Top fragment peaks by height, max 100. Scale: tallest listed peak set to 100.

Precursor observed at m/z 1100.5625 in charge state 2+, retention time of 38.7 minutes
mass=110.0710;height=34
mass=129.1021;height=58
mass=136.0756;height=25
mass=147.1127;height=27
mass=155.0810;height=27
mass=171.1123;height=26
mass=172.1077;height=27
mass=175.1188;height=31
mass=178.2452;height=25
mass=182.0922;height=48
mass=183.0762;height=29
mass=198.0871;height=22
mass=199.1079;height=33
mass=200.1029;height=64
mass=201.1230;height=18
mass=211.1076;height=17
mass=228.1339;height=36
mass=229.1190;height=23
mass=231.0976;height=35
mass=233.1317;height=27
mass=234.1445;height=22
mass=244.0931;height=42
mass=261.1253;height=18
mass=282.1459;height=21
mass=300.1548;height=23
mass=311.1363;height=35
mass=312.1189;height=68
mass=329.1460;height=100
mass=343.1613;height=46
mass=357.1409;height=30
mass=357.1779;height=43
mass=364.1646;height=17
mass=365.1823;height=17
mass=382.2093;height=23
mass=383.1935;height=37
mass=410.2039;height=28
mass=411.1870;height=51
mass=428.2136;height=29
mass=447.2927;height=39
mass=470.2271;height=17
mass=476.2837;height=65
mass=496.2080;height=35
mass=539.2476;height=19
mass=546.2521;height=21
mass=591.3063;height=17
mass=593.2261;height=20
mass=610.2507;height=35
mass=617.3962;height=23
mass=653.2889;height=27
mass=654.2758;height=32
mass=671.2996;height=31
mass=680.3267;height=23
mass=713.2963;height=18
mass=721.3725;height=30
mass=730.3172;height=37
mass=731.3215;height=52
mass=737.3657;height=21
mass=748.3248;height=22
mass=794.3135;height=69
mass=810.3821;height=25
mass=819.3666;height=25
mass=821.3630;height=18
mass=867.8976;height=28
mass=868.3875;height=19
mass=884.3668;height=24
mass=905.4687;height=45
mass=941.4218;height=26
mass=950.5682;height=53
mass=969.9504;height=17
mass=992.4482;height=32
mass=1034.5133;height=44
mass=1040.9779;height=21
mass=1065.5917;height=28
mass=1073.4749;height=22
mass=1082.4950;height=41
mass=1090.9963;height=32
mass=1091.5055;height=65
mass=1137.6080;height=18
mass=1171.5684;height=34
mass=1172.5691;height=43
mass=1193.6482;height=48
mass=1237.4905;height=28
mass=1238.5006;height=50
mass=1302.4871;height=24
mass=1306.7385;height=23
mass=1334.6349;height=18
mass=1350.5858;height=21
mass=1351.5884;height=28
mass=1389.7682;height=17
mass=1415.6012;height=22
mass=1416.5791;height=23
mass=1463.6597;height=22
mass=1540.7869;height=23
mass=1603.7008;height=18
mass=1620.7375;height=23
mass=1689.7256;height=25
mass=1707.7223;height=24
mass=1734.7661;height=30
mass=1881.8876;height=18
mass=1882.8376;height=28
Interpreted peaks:
m/z 147.1127: y1
m/z 447.2927: y4
m/z 617.3962: y6
m/z 950.5682: y9
m/z 1065.5917: y10
m/z 1193.6482: y12
m/z 1306.7385: y13
m/z 1540.7869: y15
m/z 231.0976: b2
m/z 129.1021: y1-H2O
m/z 1389.7682: y14-CH4SO
m/z 357.1409: b4-H2O
m/z 470.2271: b5-H2O
m/z 136.0756: Imm-Y
Leading candidate: TEGSITASM(ox)LGAN(deam)GYLGIATKK
Confidence in the match: 0.90
Mods: oxidation on M9 and deamidation on N13
Elemental formula: C94H158N24O34S
Calculated monoisotopic mass: 2199.1093 Da
Error: +0.5 ppm
Backbone bonds with an ion: 9 of 21
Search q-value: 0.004
Observed mass: 2199.110 Da
Order not shown by the fragments: T1-E2, G3-A7, S8-M9, G11-A12, G14-L16, G17-I18, A19-K21

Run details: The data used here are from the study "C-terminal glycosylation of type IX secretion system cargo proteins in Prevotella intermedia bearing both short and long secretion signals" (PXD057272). Organism of origin: Prevotella intermedia ATCC 25611 = DSM 20706. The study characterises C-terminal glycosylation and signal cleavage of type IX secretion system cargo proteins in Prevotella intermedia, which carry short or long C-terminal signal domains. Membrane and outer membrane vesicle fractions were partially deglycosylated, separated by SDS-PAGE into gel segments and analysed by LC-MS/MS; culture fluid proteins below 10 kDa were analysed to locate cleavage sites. The sample: strain: ATCC 25611; medium: brain-heart infusion and tryptic soy broth with hemin, vitamin K and cysteine; time: 24 h growth. Digestion of the proteins employed trypsin. MS/MS acquired on Orbitrap Fusion Lumos.